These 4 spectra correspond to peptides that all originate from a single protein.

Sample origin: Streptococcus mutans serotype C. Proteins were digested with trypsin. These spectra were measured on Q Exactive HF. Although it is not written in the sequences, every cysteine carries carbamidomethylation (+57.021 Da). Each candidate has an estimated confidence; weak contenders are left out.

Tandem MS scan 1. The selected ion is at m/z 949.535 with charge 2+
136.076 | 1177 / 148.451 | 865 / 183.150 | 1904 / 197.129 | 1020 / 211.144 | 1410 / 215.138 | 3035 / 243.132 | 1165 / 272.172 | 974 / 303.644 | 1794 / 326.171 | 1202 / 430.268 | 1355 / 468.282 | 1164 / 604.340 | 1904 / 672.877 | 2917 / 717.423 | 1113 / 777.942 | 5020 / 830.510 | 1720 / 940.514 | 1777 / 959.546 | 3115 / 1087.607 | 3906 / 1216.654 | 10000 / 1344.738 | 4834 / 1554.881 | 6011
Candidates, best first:
* ELTPIKEQEIISQLTR | 0.99
Annotation: 604.34 y5 | 717.42 y6 | 830.51 y7 | 959.55 y8 | 1087.61 y9 | 1216.65 y10 | 1344.74 y11 | 672.88 y11(2+) | 1554.88 y13 | 777.94 y13(2+) | 243.13 b2 | 326.17 b3-18 | 215.14 a2 | 940.51 p-18(2+) | 183.15 int PI-28 | 211.14 int PI | 468.28 int PIKE

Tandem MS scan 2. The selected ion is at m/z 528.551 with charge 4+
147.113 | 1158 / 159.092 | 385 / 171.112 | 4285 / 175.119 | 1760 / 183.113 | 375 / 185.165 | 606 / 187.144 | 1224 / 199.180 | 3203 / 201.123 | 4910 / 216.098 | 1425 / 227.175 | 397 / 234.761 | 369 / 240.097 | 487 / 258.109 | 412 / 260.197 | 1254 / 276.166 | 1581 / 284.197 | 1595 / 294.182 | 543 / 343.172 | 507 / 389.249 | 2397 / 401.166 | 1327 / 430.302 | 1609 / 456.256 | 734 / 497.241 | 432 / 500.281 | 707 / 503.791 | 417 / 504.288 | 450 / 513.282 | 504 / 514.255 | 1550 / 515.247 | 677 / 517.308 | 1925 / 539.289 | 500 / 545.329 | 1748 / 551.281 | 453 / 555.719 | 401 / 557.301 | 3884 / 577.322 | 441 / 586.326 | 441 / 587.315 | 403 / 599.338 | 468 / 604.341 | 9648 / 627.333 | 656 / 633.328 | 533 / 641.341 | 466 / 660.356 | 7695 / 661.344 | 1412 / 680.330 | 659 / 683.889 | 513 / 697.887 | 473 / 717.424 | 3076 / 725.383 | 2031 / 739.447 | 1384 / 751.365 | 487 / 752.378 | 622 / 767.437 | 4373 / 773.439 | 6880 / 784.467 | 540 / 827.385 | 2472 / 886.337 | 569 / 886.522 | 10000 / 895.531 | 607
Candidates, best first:
* GRELTPIKEQEIISQLTR | 0.99
Annotation: 175.12 y1 | 276.17 y2 | 389.25 y3 | 517.31 y4 | 604.34 y5 | 717.42 y6 | 343.17 b3 | 456.26 b4 | 557.30 b5 | 767.44 b7 | 895.53 b8 | 641.34 b11(2+) | 697.89 b12(2+) | 500.28 y4-17 | 586.33 y5-18 | 587.32 y5-17 | 539.29 b5-18 | 503.79 b9-18(2+) | 739.45 a7 | 515.25 int KEQE | 725.38 int PIKEQE
Probable second peptide in the scan: AVLIDDGLIK/2 at m/z 528.82, with 147.11 y1 | 171.11 b2 | 260.20 y2 | 284.20 b3 | 430.30 y4 | 545.33 y5 | 627.33 b6 | 660.36 y6 | 773.44 y7 | 886.52 y8

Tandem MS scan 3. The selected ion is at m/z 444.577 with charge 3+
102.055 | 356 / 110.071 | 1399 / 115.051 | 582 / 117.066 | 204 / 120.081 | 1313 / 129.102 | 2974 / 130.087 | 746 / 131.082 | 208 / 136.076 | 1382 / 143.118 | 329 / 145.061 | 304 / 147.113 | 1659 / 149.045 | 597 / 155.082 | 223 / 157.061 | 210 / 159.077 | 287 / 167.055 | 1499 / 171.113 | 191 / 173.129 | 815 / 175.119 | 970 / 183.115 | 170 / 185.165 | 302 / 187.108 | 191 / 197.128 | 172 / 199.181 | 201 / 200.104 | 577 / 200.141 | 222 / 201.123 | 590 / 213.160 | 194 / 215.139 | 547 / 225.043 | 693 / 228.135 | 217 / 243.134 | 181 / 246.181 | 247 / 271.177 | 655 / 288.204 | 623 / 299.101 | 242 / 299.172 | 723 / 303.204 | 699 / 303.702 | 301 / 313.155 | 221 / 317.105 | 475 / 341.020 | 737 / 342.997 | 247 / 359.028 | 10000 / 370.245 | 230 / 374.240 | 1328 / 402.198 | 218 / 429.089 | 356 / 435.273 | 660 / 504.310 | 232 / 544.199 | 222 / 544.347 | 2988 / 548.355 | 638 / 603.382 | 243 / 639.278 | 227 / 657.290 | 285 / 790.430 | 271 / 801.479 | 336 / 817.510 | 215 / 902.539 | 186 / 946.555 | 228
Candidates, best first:
* GGSDITGSIVAAGVK | 0.99
Annotation: 147.11 y1 | 246.18 y2 | 303.20 y3 | 374.24 y4 | 544.35 y6 | 801.48 y9 | 902.54 y10 | 115.05 b2 | 317.11 b4 | 129.10 y1-18 | 130.09 y1-17 | 299.10 b4-18 | 657.29 b8-18 | 200.10 int AAG | 228.14 int AGV | 299.17 int VAAG

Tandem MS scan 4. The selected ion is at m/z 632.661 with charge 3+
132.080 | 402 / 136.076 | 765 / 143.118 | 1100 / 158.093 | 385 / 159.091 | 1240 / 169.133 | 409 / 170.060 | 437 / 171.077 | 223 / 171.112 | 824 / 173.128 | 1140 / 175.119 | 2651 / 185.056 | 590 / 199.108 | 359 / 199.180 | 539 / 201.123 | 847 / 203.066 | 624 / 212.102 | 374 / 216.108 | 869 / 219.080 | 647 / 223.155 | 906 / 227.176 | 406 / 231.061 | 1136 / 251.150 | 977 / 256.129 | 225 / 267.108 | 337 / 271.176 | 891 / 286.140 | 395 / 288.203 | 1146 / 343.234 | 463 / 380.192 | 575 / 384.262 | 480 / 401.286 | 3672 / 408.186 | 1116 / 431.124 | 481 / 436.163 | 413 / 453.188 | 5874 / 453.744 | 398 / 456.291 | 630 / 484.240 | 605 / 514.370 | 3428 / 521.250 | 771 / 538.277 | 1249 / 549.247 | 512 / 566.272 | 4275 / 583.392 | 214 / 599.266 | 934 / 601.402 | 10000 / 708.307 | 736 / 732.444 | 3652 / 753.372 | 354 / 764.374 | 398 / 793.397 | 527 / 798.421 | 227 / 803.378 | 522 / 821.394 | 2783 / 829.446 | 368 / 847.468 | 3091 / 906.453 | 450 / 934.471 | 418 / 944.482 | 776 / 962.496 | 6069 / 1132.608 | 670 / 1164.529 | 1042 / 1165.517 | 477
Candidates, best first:
* WEHIPTGIDDMSIILR | 0.99
Annotation: 175.12 y1 | 288.20 y2 | 401.29 y3 | 514.37 y4 | 601.40 y5 | 732.44 y6 | 847.47 y7 | 962.50 y8 | 1132.61 y10 | 453.19 b3 | 566.27 b4 | 764.37 b6 | 821.39 b7 | 934.47 b8 | 1164.53 b10 | 158.09 y1-17 | 271.18 y2-17 | 384.26 y3-17 | 583.39 y5-18 | 944.48 y8-18 | 803.38 b7-18 | 538.28 a4 | 793.40 a7 | 143.12 int GI-28 | 171.11 int GI | 173.13 int SI-28 | 199.11 int PT | 199.18 int II-28 | 201.12 int SI | 203.07 int DD-28 | 219.08 int MS | 223.16 int HI-28 | 227.18 int II | 231.06 int DD | 251.15 int HI | 256.13 int PTG | 267.11 int EH | 286.14 int GID | 380.19 int EHI | 484.24 int PTGID | 599.27 int PTGIDD | 159.09 W immonium

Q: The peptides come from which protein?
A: Aspartokinase (IGS65_000050, A0AAX1K2Q1).

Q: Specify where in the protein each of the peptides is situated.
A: GGSDITGSIVAAGVK (197-211), WEHIPTGIDDMSIILR (338-353), GRELTPIKEQEIISQLTR (354-371), ELTPIKEQEIISQLTR (356-371).

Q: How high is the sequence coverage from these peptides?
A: That is 49 of 452 residues, so 11%.